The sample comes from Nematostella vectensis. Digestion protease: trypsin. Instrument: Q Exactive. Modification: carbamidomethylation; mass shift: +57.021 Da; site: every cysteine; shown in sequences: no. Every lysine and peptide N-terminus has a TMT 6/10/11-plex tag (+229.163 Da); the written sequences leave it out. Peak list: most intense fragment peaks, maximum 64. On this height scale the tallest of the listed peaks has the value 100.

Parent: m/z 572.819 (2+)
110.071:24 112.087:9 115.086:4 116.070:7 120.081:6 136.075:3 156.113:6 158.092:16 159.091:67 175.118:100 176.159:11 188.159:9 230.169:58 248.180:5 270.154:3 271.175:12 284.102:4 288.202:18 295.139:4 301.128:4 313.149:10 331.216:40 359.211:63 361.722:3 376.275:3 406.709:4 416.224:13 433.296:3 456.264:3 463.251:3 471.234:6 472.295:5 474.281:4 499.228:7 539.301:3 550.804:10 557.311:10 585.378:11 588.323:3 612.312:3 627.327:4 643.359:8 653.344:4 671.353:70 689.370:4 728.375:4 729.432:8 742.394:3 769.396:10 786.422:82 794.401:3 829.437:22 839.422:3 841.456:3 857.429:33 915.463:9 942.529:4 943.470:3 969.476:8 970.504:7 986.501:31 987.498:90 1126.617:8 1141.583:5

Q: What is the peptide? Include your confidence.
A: EPTNWLR
Confidence: 0.99
Other possibilities: -

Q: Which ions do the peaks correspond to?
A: y1 = 175.118, y2 = 288.202, y3 = 474.281, y4 = 588.323, y5 = 689.370, y6 = 786.422, b1 = 359.211, b2 = 456.264, b3 = 557.311, b4 = 671.353, b5 = 857.429, y1-NH3 = 158.092, y2-NH3 = 271.175, y6-NH3 = 769.396, b3-H2O = 539.301, b4-H2O = 653.344, b5-H2O = 839.422, a1 = 331.216, a4 = 643.359, a5 = 829.437, int PTN-H2O = 295.139, int NW = 301.128, int PTN = 313.149, int PTNW = 499.228, int PTNWL = 612.312, immonium R-NH3 = 112.087, immonium W = 159.091, tag ion = 230.169

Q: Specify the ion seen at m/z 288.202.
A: m/z 288.202 is identified as y2, representing the last 2 residues (LR), charge 1+.

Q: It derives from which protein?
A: Eph LBD domain-containing protein (NEMVEDRAFT_v1g207152, A7S5K7), residues 247 to 253.